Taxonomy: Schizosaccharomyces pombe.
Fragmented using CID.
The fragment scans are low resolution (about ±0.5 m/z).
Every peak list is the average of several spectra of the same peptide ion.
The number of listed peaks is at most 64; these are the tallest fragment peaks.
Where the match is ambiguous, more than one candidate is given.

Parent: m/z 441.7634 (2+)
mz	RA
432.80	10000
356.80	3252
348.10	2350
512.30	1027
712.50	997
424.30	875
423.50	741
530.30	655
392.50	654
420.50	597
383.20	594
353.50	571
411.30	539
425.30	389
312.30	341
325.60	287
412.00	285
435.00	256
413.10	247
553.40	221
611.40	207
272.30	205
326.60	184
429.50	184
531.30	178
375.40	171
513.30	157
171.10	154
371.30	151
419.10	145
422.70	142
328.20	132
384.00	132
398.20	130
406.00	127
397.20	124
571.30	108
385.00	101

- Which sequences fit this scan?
  AVPPFVPR
Assignment confidence: probable, 90%
Not ruled out: none in contention

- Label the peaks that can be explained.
  272.30 [y2] | 356.80 [y6++] | 432.80 [parent-H2O++] | 512.30 [b5] | 513.30 [b5 isotope] | 611.40 [b6] | 712.50 [y6]

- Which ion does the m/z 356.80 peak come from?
  Assignment for m/z 356.80: y6++, i.e. the last 6 residues (PPFVPR), charge 2+.

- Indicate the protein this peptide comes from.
  Serine/threonine-protein kinase ppk35 (ppk35, O94487), residues 477 to 484.